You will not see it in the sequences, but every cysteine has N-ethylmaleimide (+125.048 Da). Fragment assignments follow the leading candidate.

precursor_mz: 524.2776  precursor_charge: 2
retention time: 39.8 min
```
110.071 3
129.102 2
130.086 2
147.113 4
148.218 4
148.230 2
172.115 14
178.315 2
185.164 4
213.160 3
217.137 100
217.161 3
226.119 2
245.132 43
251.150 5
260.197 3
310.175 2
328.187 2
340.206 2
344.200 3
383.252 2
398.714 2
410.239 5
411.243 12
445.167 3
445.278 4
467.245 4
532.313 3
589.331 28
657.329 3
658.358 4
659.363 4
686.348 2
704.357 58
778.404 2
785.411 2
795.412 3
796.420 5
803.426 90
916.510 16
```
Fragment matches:
- y(1)-H2O, 129.102
- y(1)-NH3, 130.086
- y(1), 147.113
- int(LV-CO), 185.164
- int(LV), 213.160
- a(2), 217.137
- b(2), 245.132
- y(2), 260.197
- int(LVD), 328.187
- b(3), 344.200
- y(4), 445.278
- y(5), 532.313
- y(6), 589.331
- y(7)-H2O, 686.348
- y(7), 704.357
- y(8)-H2O, 785.411
- y(8), 803.426
- y(9), 916.510
Ranked matches:
1. MLVDGSGQLK (high)
Elemental formula: C44H78N12O15S | Theoretical neutral mass: 1046.5430 Da | Mass error: -2.3 ppm | Explained intensity: 80% | Bonds covered: 8 of 9

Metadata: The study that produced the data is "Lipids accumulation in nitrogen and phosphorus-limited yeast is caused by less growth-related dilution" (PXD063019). Organisms in this study: Yarrowia lipolytica and Rhodotorula toruloides. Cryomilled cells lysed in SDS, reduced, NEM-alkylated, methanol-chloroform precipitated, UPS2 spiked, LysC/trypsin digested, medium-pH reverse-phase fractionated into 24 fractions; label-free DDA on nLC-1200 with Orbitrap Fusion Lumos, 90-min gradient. The sample: strain: IFO0880; material: cells; method: label-free data-dependent acquisition, Orbitrap Fusion Lumos. Digestion enzyme: trypsin. MS/MS fragmentation: HCD.